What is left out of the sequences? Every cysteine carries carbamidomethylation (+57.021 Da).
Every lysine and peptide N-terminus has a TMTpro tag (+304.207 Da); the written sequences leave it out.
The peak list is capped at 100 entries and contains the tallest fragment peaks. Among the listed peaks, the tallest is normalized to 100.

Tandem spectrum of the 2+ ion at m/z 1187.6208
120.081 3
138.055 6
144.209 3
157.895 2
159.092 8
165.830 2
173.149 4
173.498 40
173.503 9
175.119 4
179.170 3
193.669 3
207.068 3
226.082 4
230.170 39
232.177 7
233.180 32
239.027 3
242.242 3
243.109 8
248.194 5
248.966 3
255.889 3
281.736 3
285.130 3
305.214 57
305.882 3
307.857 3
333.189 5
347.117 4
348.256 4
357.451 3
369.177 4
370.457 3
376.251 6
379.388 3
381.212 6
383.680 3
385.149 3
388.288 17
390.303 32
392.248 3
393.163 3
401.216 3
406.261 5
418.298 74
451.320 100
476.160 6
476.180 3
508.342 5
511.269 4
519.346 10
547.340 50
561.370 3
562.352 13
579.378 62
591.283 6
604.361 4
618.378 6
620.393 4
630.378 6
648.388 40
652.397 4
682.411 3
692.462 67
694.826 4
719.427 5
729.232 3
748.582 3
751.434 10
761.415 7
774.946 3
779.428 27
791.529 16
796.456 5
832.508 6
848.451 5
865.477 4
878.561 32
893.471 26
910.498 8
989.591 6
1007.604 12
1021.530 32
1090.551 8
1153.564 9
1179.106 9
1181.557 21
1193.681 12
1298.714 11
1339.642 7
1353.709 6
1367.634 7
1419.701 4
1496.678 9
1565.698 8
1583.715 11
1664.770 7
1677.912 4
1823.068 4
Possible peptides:
  LETMNQCWESVLQK | almost certain
Modified residues: only the fixed ones
Precursor mass error: -2.0 ppm
Matched intensity: 69%
Cleavages seen: 13 of 13
From protein: Microtubule-actin cross-linking factor 1 (Macf1, D3ZHV2)
Residues: 4348-4361
Protein's organism: Rattus norvegicus
Neutral mass: 2373.227 Da
Residues whose order the peaks leave open: none
Labelled peaks: 159.092 (immonium W), 243.109 (int. NQ), 305.214 (intact tag), 347.117 (int. CW), 390.303 (a(1)), 418.298 (b(1)), 451.320 (y(1)), 476.160 (int. CWE), 476.180 (int. ETMN), 519.346 (a(2)), 547.340 (b(2)), 561.370 (y(2)-H2O), 562.352 (y(2)-NH3), 579.378 (y(2)), 620.393 (a(3)), 630.378 (b(3)-H2O), 648.388 (b(3)), 692.462 (y(3)), 751.434 (a(4)), 761.415 (b(4)-H2O), 779.428 (b(4)), 791.529 (y(4)), 865.477 (a(5)), 878.561 (y(5)), 893.471 (b(5)), 989.591 (y(6)-H2O), 1007.604 (y(6)), 1021.530 (b(6)), 1153.564 (a(7)), 1179.106 (parent-NH3++), 1181.557 (b(7)), 1193.681 (y(7)), 1339.642 (a(8)), 1353.709 (y(8)), 1367.634 (b(8)), 1496.678 (b(9)), 1565.698 (b(10)-H2O), 1583.715 (b(10)), 1664.770 (b(11)-H2O)

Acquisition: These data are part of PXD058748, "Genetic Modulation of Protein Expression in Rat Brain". The sample material stems from Rattus norvegicus. The sample was digested using trypsin. MS/MS on Orbitrap Fusion, fragmentation by HCD.